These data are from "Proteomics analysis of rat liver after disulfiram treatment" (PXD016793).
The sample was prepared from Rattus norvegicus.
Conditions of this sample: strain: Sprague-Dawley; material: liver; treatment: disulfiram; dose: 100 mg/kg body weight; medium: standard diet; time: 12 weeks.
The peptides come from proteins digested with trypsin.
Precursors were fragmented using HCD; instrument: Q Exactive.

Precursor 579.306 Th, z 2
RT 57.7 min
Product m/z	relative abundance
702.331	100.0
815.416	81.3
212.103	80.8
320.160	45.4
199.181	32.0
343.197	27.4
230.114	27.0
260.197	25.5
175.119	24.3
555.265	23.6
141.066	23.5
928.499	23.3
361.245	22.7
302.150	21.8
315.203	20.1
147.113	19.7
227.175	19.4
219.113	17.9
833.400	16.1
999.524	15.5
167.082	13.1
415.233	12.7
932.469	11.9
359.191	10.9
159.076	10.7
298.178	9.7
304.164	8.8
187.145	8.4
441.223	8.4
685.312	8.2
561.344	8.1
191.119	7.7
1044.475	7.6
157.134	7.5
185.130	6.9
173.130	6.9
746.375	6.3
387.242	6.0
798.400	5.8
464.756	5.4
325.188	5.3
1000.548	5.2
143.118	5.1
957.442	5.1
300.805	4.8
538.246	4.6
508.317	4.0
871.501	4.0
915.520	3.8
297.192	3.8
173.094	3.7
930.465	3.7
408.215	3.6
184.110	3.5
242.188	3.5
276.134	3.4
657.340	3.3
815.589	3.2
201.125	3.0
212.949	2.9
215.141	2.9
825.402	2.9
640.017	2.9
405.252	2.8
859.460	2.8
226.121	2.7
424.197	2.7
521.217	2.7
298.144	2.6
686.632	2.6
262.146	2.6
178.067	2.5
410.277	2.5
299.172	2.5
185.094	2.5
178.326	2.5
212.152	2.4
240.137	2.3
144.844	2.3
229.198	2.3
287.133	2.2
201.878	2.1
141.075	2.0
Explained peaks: 141.066 b2-18, 157.134 internal AL-28, 159.076 b2, 173.094 internal TA, 175.119 y1, 185.130 internal AL, 199.181 internal LI-28, 212.103 b3-18, 227.175 internal LI, 230.114 b3, 287.133 y2-17, 304.164 y2, 315.203 a4, 325.188 b4-18, 343.197 b4, 408.215 y6^2, 424.197 y3-17, 441.223 y3, 464.756 y7^2, 555.265 y4, 685.312 y5-17, 702.331 y5, 798.400 y6-17, 815.416 y6, 928.499 y7, 999.524 y8
Best match: GTALIFNHER, probability 0.99
Calculated mass: 1156.5989 Da
Matched intensity: 59%
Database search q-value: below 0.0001
From protein: Caspase-6 (Casp6, O35397)
Protein positions: 28-37
Species: Rattus norvegicus
Precursor neutral mass: 1156.597 Da